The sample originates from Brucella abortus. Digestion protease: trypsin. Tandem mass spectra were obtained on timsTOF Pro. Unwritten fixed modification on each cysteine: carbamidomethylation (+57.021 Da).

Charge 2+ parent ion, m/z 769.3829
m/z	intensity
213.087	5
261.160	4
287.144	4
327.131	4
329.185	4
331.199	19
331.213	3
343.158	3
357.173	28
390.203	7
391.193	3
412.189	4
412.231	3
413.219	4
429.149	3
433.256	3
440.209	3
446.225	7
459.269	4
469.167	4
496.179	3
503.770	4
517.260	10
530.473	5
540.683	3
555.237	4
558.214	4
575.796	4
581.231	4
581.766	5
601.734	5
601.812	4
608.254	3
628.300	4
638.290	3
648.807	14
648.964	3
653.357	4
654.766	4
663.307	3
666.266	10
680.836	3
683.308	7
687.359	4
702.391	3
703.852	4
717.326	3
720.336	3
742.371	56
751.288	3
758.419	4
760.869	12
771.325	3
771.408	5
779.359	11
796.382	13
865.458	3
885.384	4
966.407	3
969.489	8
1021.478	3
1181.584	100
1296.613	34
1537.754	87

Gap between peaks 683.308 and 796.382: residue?
Between the peaks lies a gap of 113.074, matching leucine or isoleucine (L/I), for which the residue mass is 113.084.

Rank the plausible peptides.
AGLDPDNLPQADPSK
ID confidence: 99%

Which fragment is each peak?
331.199 = y3 +PSK, 446.225 = y4 +D, 517.260 = y5 +A, 742.371 = y7 +PQ, 969.489 = y9 +NL, 1181.584 = y11 +PD, 1296.613 = y12 +D, 648.807 = y12^2+, 357.173 = b4, 683.308 = b7 +PDN, 796.382 = b8 +L, 1021.478 = b10 +PQ, 628.300 = y6-NH3, 666.266 = b7-NH3, 779.359 = b8-NH3, 329.185 = a4, 760.869 = precursor-NH3^2+, 1537.754 = precursor, 213.087 = internal-DP, 327.131 = internal-PDN, 343.158 = internal-DNL